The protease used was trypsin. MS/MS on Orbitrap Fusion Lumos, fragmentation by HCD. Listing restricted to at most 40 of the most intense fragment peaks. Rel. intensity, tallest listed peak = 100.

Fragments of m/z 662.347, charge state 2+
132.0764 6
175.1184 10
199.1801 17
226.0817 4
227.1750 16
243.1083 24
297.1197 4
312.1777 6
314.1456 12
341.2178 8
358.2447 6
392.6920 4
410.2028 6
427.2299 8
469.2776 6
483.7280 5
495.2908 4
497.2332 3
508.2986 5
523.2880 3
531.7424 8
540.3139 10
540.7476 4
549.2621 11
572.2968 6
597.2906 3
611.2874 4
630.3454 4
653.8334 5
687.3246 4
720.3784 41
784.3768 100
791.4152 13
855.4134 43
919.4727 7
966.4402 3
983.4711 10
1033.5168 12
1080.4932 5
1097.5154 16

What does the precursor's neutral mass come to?
Take the m/z, subtract 1.00728, multiply what remains by 2, and you get 1322.679 Da.

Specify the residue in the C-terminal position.
Arginine [R].

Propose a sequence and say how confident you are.
1. LLNQAPDM[Oxidation]LHR (very high)

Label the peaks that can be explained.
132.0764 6 ?
175.1184 10 y1
199.1801 17 a2
226.0817 4 ?
227.1750 16 b2
243.1083 24 internal NQ
297.1197 4 ?
312.1777 6 y2
314.1456 12 internal NQA
341.2178 8 b3
358.2447 6 ?
392.6920 4 y6^2
410.2028 6 ?
427.2299 8 internal LNQA
469.2776 6 b4
483.7280 5 y8-NH3^2
495.2908 4 ?
497.2332 3 ?
508.2986 5 y4-CH4SO
523.2880 3 b5-NH3
531.7424 8 ?
540.3139 10 b5
540.7476 4 y9-NH3^2
549.2621 11 y9^2
572.2968 6 y4
597.2906 3 y10-NH3^2
611.2874 4 ?
630.3454 4 parent-CH4SO^2
653.8334 5 parent-NH3^2
687.3246 4 y5
720.3784 41 y6-CH4SO
784.3768 100 y6
791.4152 13 y7-CH4SO
855.4134 43 y7
919.4727 7 y8-CH4SO
966.4402 3 y8-NH3
983.4711 10 y8
1033.5168 12 y9-CH4SO
1080.4932 5 y9-NH3
1097.5154 16 y9

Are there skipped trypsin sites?
No site was missed.